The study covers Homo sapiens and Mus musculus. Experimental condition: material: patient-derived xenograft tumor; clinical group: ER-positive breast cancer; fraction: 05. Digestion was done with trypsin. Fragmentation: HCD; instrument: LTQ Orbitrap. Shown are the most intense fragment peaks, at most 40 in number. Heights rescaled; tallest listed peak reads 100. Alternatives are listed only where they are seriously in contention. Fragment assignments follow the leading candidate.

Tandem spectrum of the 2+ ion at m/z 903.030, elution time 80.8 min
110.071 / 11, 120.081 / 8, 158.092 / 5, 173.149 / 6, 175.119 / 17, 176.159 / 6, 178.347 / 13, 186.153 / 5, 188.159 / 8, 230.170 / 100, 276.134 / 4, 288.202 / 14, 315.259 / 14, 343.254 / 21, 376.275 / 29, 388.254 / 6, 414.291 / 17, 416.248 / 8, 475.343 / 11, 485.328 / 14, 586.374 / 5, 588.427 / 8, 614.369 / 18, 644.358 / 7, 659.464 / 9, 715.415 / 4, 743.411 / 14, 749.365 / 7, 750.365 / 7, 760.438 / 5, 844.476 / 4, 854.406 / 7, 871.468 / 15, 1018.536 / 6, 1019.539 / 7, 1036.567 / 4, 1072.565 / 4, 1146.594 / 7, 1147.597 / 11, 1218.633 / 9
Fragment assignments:
376.275  y1 +K[TMT6plex]
475.343  y2 +V
588.427  y3 +L
659.464  y4 +A
343.254  b1 +[TMT6plex]-L
414.291  b2 +A
485.328  b3 +A
614.369  b4 +E
743.411  b5 +E
871.468  b6 +Q
1018.536  b7 +F
1146.594  b8 +Q
315.259  a1
586.374  a4
715.415  a5
276.134  int. QF
120.081  Imm-F
230.170  tag ion
1019.539  b7 isotope
Possible sequences:
1. [TMT6plex]-LAAEEQFQALVK[TMT6plex] | 0.99
Formula: C77[13C]8H139N17[15N]2O23
Theoretical neutral mass: 1804.0500 Da
Share of listed intensity explained: 66%
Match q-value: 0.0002
Taxon: Homo sapiens
Precursor neutral mass: 1804.045 Da
Order not shown by the fragments: none